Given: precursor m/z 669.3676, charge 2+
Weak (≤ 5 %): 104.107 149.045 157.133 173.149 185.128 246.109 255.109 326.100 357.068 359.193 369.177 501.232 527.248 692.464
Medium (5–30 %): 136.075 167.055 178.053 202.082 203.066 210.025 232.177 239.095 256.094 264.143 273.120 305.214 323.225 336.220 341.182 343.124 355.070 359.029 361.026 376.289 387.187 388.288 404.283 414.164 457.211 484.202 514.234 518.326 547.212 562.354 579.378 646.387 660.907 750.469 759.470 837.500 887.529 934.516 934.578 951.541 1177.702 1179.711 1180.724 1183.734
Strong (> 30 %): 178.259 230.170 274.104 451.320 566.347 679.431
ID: SDALNSAIDK(tmtpro) (very high)
Formula: C50[13C]7H97N13[15N]2O21
Mass error: +3.5 ppm
Intensity explained: 52%
Bond coverage: 8 of 9
Protein: Catenin alpha-1 (Ctnna1, P26231)
Measured neutral mass: 1336.721 Da
Interpreted peaks: 157.133: internal AL-CO; 185.128: internal AL; 202.082: internal NS; 203.066: b2; 246.109: a3; 255.109: internal NSA-H2O; 256.094: b3-H2O; 273.120: internal NSA; 274.104: b3; 305.214: whole tag; 359.193: a4; 369.177: b4-H2O; 387.187: b4; 451.320: y1; 484.202: b5-NH3; 501.232: b5; 566.347: y2; 679.431: y3; 750.469: y4; 837.500: y5; 934.516: y6-NH3; 951.541: y6

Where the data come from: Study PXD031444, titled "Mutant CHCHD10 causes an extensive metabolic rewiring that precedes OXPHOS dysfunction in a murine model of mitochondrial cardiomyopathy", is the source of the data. The sample originates from Mus musculus. Sample details: material: heart. Digestion enzyme: trypsin. These are HCD spectra acquired on Orbitrap Fusion Lumos.